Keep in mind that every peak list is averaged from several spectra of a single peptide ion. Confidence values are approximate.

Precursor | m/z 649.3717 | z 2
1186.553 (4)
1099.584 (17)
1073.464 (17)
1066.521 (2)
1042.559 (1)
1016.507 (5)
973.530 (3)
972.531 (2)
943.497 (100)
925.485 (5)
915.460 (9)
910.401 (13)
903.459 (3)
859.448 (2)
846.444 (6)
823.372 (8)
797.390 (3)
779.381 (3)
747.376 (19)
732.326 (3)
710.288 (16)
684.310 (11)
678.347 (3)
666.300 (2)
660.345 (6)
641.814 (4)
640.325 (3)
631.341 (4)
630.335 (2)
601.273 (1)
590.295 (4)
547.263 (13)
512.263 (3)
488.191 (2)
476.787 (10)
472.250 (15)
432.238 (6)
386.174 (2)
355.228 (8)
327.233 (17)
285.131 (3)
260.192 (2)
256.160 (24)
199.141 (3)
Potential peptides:
  VVGVPVSLN[Deamidated]GDLK, 99%
Theoretical neutral mass: 1296.7289 Da
Intensity explained: 63%
Order not shown by the fragments: G10-D11, L12-K13
Fragment matches: b2 at 199.141, b3 at 256.160, y2 at 260.192, a4 at 327.233, b4 at 355.228, y4 at 432.238, y9²⁺ at 472.250, int. PVSLN[Deamidated] at 512.263, y5 at 547.263, y6 at 660.345, y7 at 747.376, y8 at 846.444, y9-H2O at 925.485, y9 at 943.497, y10 at 1042.559, y11 at 1099.584

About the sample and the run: The material is from Zea mays. The fragments were produced by CID.